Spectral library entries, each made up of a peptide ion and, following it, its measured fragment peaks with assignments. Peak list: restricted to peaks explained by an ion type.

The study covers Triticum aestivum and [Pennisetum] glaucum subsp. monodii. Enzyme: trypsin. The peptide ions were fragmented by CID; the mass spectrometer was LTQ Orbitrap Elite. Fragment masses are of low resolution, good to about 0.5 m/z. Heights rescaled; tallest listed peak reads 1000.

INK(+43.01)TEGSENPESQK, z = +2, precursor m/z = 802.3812
345.25[147] y3-NH3
382.21[112] b3-NH3
483.24[124] b4-NH3
588.35[1000] y5
589.44[181] y5 13C
975.50[117] y9
Match confidence: highly likely, 85%

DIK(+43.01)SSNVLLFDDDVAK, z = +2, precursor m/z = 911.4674
383.30[82] b3-NH3
400.14[181] b3
547.30[86] y5
662.29[417] y6
663.32[104] y6 13C
770.38[195] b7-NH3
787.46[263] b7
797.69[444] y14++
809.43[786] y7
922.53[515] y8
923.54[234] y8 13C
996.57[150] b9-NH3
1013.75[218] b9
1035.63[1000] y9
1036.62[354] y9 13C
1134.71[144] y10
1160.73[138] b10
1248.69[125] y11
1335.77[78] y12
1422.80[319] y13
1423.75[171] y13 13C
Match confidence: highly likely, 90%